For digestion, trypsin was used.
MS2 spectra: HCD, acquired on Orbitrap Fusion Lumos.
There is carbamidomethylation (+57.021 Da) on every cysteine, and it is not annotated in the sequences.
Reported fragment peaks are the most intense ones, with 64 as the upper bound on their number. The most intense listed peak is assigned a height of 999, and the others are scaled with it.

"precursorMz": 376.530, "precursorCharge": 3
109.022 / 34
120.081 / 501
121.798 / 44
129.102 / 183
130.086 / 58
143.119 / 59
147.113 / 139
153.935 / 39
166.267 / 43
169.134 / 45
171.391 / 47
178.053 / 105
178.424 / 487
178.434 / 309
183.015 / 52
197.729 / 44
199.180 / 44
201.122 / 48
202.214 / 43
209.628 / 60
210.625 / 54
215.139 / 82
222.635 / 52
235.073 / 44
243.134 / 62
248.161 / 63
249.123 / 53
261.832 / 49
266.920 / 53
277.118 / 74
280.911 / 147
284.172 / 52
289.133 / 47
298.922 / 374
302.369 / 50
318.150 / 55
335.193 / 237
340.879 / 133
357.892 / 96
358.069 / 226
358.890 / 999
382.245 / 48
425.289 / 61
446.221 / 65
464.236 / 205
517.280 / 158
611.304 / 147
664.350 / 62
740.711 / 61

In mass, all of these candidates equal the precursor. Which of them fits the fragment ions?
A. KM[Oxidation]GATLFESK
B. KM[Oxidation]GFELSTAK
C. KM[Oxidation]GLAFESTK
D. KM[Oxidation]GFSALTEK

C: KM[Oxidation]GLAFESTK. The counts of b and y ions that match are 1 for A, 1 for B, 7 for C and 1 for D.

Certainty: 99%
Marked peaks: 120.081 is immonium F; 335.193 is y3+; 464.236 is y4+; 129.102 is y1-H2O+; 517.280 is b5+; 611.304 is y5+; 147.113 is y1+; 446.221 is y4-H2O+; 248.161 is y2+; 664.350 is b6+; 130.086 is y1-NH3+; 318.150 is internal M[Oxidation]GL; 382.245 is b4-CH4SO+